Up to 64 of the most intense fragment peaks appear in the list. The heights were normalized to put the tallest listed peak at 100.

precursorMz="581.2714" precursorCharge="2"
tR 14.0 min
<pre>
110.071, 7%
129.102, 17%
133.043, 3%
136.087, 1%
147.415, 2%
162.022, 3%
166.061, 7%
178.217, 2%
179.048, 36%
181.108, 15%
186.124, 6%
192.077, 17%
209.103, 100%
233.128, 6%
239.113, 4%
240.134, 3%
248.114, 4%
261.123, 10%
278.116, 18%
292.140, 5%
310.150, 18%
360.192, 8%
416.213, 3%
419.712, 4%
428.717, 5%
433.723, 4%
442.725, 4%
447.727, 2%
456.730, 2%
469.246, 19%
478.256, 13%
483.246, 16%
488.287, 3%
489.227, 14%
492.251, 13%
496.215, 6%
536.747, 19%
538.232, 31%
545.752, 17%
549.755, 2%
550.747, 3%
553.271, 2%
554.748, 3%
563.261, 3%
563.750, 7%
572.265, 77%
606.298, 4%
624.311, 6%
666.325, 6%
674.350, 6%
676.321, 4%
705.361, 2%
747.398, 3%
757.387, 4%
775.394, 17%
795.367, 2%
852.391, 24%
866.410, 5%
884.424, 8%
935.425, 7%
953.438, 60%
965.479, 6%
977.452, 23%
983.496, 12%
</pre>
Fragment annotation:
- y1, 179.048
- y2, 278.116
- y4, 538.232
- y5, 666.325
- y6, 795.367
- y7, 852.391
- y8, 953.438
- y9 2+, 545.752
- b2, 209.103
- b3, 310.150
- b5, 496.215
- b6, 624.311
- b8, 884.424
- b9, 983.496
- b9 2+, 492.251
- y8-H2O, 935.425
- y9-H2O 2+, 536.747
- b3-H2O, 292.140
- b6-H2O, 606.298
- b8-H2O, 866.410
- b9-H2O, 965.479
- b9-H2O 2+, 483.246
- a2, 181.108
- prec-H2O 2+, 572.265
- internal PY-CO, 233.128
- internal HT, 239.113
- internal PY, 261.123
- internal PYV, 360.192
- internal TGEK, 416.213
- internal KPYV, 488.287
- immonium H, 110.071
- immonium C(cam), 133.043
Top hit: AHTGEKPYVC[+57.0215]
Posterior probability: 99%
Calculated monoisotopic mass: 1160.5284 Da
Precursor error: -0.2 ppm
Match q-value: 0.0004
Precursor neutral mass: 1160.528 Da

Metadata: Sample details: run type: standard; material: synthetic tryptic peptide pool. The instrument in this experiment was Orbitrap Fusion ETD; ions were fragmented by HCD. The peptides are synthetic standards.